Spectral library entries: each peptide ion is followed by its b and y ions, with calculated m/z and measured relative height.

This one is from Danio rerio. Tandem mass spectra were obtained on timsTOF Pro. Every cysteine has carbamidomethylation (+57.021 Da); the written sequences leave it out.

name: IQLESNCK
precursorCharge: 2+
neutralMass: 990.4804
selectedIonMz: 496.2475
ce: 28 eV
Product m/z,rel_int,label
242.1499,82,b(2)
307.1435,38,y(2)
421.1864,60,y(3)
508.2184,55,y(4)
637.2610,53,y(5)
750.3451,100,y(6)
878.4036,95,y(7)

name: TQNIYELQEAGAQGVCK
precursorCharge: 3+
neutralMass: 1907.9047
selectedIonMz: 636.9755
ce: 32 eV
Product m/z,rel_int,label
230.1135,8,b(2)
296.1496,3,y(5)++
307.1435,40,y(2)
331.6682,8,y(6)++
344.1565,17,b(3)
360.1789,5,y(7)++
395.6974,9,y(8)++
406.2119,5,y(3)
457.2405,41,b(4)
460.2188,5,y(9)++
463.2333,41,y(4)
524.2480,2,y(10)++
580.7900,7,y(11)++
591.2919,40,y(5)
620.3038,28,b(5)
645.3113,6,y(12)++
662.3290,38,y(6)
719.3505,100,y(7)
726.8430,7,y(13)++
749.3464,56,b(6)
790.3876,70,y(8)
862.4305,29,b(7)
904.4358,2,y(16)++
919.4302,52,y(9)
990.4891,9,b(8)
1047.4888,10,y(10)
1119.5317,3,b(9)
1160.5729,3,y(11)
1190.5688,1,b(10)
1289.6155,1,y(12)
1318.6273,3,b(12)

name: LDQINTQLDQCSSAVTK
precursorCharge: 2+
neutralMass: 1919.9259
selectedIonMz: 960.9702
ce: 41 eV
Product m/z,rel_int,label
229.1183,25,b(2)
248.1605,27,y(2)
347.2289,68,y(3)
357.1768,81,b(3)
418.2660,48,y(4)
470.2609,65,b(4)
505.2980,30,y(5)
584.3038,17,b(5)
592.3301,35,y(6)
685.3515,48,b(6)
752.3607,70,y(7)
813.4101,100,b(7)
880.4193,60,y(8)
926.4942,56,b(8)
995.4462,26,y(9)
1041.5211,45,b(9)
1108.5303,27,y(10)
1236.5889,48,y(11)
1451.6794,48,y(13)

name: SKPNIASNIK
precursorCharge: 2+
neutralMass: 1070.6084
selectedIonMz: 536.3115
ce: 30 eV
Product m/z,rel_int,label
260.1969,47,y(2)
374.2398,38,y(3)
461.2718,57,y(4)
532.3090,40,y(5)
540.3140,36,b(5)
611.3511,19,b(6)
645.3930,19,y(6)
698.3832,19,b(7)
759.4359,21,y(7)
812.4261,17,b(8)
856.4887,100,y(8)